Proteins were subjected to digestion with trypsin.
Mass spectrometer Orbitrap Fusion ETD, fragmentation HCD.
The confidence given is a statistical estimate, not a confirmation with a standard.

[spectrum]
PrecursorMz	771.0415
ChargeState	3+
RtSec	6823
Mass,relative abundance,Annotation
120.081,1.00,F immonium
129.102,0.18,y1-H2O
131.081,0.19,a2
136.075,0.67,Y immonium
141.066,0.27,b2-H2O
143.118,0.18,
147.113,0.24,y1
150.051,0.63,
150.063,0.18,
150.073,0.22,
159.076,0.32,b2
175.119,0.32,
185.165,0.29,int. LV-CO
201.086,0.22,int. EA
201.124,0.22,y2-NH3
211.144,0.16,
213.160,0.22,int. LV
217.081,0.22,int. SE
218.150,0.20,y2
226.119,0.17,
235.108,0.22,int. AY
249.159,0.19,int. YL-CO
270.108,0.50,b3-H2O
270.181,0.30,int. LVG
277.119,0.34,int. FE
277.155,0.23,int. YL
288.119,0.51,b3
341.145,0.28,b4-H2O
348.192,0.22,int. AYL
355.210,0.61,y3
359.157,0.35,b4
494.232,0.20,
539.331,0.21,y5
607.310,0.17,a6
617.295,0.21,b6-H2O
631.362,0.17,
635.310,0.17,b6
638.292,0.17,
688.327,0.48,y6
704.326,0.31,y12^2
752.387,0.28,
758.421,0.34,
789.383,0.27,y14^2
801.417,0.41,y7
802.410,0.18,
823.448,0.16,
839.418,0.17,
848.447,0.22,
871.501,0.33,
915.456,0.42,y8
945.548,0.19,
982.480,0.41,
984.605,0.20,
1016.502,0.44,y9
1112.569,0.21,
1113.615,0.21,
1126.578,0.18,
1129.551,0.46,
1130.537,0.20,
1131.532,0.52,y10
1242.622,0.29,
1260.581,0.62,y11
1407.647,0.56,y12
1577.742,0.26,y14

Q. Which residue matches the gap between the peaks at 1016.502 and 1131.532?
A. Delta = 115.030; match: aspartate (D) (residue mass 115.027).

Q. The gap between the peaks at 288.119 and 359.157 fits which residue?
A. A residue mass of 71.037, that of alanine (A), matches the observed gap of 71.038.

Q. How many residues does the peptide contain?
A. Its length is 21 residues.

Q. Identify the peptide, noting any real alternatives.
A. ASEAYLVGLFEDTNLC[+45.9877]AIHAK
Match confidence: 0.99
Alternative assignments: none in contention

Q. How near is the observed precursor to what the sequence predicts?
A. The expected m/z is 771.0414, making the error +0.1 ppm.

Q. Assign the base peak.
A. m/z 120.081 corresponds to F immonium, i.e. the immonium ion of phenylalanine.

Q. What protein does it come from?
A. Histone H3.3 (H3-3a, P84244), residues 96 to 116 (other genes whose proteins hold it: 6).

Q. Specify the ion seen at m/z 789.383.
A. The annotation at m/z 789.383 is y14^2, which stands for the last 14 residues (GLFEDTNLCAIHAK), charge 2+.